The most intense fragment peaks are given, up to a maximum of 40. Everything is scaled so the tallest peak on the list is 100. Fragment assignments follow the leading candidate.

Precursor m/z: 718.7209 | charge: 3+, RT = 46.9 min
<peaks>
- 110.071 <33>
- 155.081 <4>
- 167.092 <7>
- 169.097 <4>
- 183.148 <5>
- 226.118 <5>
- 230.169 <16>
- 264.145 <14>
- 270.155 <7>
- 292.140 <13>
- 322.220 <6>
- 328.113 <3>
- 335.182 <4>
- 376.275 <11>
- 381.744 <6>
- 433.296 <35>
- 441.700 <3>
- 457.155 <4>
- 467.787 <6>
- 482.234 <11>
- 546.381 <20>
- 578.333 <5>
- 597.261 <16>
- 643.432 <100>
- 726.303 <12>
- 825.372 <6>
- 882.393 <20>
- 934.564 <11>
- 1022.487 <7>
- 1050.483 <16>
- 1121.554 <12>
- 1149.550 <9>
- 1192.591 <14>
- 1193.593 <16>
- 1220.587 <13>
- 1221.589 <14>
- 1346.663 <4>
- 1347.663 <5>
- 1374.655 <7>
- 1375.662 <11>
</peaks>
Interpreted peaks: 110.071 [Imm-H] | 155.081 [internal GP] | 169.097 [internal PA] | 226.118 [internal GPA] | 230.169 [whole tag] | 270.155 [b2] | 292.140 [internal PGH] | 322.220 [y4++] | 328.113 [internal PDD] | 376.275 [y1] | 433.296 [y2] | 441.700 [b8++] | 457.155 [internal PDDE] | 467.787 [y7++] | 482.234 [b4] | 546.381 [y3] | 597.261 [b5] | 643.432 [y4] | 726.303 [b6] | 825.372 [b7] | 882.393 [b8] | 934.564 [y7] | 1022.487 [a10] | 1050.483 [b10] | 1121.554 [a11] | 1149.550 [b11] | 1192.591 [a12] | 1193.593 [a12 13C] | 1220.587 [b12] | 1221.589 [b12 13C] | 1346.663 [a14] | 1347.663 [a14 13C] | 1374.655 [b14] | 1375.662 [b14 13C]
First choice: (+42.01)-ARPDDEVGPAVAPGHPLGK(+229.16)
Est. probability: 99%
Lower-ranked matches: none
PTMs: acetylation on the N-terminus and a TMT 6/10/11-plex tag on K19
Calculated monoisotopic mass: 2153.1432 Da
Mass error: -1.1 ppm
Share of listed intensity explained: 92%
Backbone bonds with an ion: 14 of 18
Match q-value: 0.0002
Species: Mus musculus
Neutral mass: 2153.141 Da
Order not fixed by the main ion series: A1-R2, P3-D4, P9-A10, P13-G14

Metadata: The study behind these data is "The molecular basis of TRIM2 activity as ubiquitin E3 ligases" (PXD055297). Species in the dataset: Homo sapiens and Mus musculus. Experimental condition: method: TMT isobaric labelling, high pH reversed-phase fractionation, nanoLC-MS/MS DDA; fraction: fraction 7. Digestion was done with trypsin. MS2 fragmentation method: HCD.